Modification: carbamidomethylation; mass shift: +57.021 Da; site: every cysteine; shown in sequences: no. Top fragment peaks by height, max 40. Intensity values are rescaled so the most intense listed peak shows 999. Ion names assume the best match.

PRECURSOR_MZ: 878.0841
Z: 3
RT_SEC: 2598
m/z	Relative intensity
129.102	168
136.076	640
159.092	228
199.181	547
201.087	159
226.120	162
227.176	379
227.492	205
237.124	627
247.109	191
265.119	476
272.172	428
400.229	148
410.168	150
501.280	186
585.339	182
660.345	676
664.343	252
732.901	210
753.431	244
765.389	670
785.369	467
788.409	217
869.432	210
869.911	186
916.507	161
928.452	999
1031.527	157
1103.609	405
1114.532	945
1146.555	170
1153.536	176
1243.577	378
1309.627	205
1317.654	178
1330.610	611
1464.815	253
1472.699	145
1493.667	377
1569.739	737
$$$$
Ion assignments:
136.076 imm. Y
159.092 imm. W
199.181 a2
227.176 b2
272.172 y2
400.229 y3
660.345 y5
785.369 y12(2+)
788.409 y6
869.911 y13-17(2+)
916.507 y7
1031.527 y8
1146.555 y9
1309.627 y10
1472.699 y11
1569.739 y12
Leading candidate: LLTYEEQWPYYDDKQPYQPR
ID confidence: 0.99
Other possibilities: none close
Precursor error: +0.9 ppm
Backbone bonds with an ion: 11 of 19
Protein: Zona occludens protein 1 (TJP1, A0AAA9S4Y0)
Location: 1176-1195
Species: Bos taurus
Order not shown by the fragments: T3-W8, P16-Y17, P19-R20

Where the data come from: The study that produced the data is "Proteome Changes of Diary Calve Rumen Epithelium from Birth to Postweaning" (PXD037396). The biological material was derived from Bos taurus. Enzyme used for proteolysis: trypsin. The mass spectrometer used was Q Exactive HF, with HCD as the fragmentation method.